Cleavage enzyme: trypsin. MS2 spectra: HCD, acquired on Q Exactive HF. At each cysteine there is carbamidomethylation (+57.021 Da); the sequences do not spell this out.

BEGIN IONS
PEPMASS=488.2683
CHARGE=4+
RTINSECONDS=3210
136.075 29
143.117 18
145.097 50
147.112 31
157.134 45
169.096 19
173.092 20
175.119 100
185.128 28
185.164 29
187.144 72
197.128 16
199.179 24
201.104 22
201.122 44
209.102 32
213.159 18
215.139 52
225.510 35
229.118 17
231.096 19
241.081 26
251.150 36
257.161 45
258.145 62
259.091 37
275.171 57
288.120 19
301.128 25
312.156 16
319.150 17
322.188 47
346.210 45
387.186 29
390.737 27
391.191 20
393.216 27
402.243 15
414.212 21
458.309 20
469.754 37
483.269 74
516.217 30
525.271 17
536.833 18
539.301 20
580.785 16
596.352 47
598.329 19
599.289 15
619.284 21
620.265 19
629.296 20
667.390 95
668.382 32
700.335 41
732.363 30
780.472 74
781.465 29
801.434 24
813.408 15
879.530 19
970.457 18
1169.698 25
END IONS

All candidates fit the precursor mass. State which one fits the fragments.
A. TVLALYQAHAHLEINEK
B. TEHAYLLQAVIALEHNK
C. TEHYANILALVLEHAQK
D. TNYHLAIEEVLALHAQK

D, peptide TNYHLAIEEVLALHAQK.

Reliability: 0.99
Ions assigned:
* 136.075 = Y immonium
* 147.112 = y1
* 257.161 = y2-H2O
* 258.145 = y2-NH3
* 275.171 = y2
* 322.188 = internal-HLA
* 346.210 = y3
* 390.737 = y7^2
* 414.212 = internal-YHL
* 483.269 = y4
* 516.217 = b4
* 596.352 = y5
* 629.296 = b5
* 667.390 = y6
* 700.335 = b6
* 780.472 = y7
* 879.530 = y8